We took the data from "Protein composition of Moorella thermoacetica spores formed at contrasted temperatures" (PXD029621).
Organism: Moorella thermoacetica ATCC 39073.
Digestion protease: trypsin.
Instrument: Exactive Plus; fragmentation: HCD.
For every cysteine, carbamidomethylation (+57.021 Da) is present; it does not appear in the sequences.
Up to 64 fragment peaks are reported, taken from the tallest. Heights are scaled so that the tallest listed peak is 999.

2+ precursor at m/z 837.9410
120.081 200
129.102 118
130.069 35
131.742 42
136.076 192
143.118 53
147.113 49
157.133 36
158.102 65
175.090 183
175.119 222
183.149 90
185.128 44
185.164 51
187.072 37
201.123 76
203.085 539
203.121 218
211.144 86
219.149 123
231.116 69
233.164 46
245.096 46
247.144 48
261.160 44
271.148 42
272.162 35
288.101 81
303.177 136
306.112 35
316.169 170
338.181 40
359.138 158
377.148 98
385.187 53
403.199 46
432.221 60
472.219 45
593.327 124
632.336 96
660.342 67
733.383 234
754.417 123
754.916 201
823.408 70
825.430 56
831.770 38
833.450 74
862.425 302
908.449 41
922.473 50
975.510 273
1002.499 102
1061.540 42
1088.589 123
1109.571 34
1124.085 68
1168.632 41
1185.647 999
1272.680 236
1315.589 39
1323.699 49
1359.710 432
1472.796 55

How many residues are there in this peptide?
Peptide length = 16 residues.

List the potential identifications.
  MAISSPLLETSIEGAR - 0.99

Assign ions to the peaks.
157.133 (int(AI-CO)) | 175.090 (a(2)) | 175.119 (y(1)) | 183.149 (int(PL-CO)) | 185.128 (int(AI)) | 187.072 (int(EG)) | 201.123 (int(IS)) | 203.085 (b(2)) | 211.144 (int(PL)) | 272.162 (int(AIS)) | 303.177 (y(3)) | 316.169 (b(3)) | 385.187 (b(4)-H2O) | 403.199 (b(4)) | 432.221 (y(4)) | 472.219 (b(5)-H2O) | 593.327 (y(11)²⁺) | 632.336 (y(6)) | 733.383 (y(7)) | 862.425 (y(8)) | 975.510 (y(9)) | 1088.589 (y(10)) | 1185.647 (y(11)) | 1272.680 (y(12)) | 1359.710 (y(13)) | 1472.796 (y(14))

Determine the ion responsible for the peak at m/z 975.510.
Assignment for m/z 975.510: y(9), i.e. the last 9 residues (LETSIEGAR), charge 1+.